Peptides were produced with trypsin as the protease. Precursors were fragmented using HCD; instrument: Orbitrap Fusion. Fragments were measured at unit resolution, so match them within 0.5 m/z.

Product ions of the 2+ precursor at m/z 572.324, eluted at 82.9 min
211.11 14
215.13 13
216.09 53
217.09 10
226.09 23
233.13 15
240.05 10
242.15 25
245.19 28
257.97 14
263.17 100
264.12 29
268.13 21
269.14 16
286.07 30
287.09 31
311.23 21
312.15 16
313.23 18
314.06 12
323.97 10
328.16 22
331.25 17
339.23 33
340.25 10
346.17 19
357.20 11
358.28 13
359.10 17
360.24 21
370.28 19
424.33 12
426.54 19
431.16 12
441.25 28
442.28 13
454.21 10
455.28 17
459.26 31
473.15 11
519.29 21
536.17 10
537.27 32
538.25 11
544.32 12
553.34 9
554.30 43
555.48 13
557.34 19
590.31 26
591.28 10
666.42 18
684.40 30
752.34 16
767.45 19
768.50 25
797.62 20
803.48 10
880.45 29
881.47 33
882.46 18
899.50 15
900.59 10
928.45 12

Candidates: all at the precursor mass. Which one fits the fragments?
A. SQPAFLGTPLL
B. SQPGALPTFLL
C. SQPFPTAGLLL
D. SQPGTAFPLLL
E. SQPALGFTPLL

The answer is B, SQPGALPTFLL.

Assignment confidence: 99%
Assignments: 245.19 = y2, 590.31 = y5, 928.45 = y9, 216.09 = b2, 313.23 = b3, 370.28 = b4, 441.25 = b5, 554.30 = b6, 752.34 = b8, 899.50 = b9, 537.27 = b6-NH3, 881.47 = b9-H2O, 538.25 = b6-NH3 M+1, 555.48 = b6 M+1, 591.28 = y5 M+1, 900.59 = b9 M+1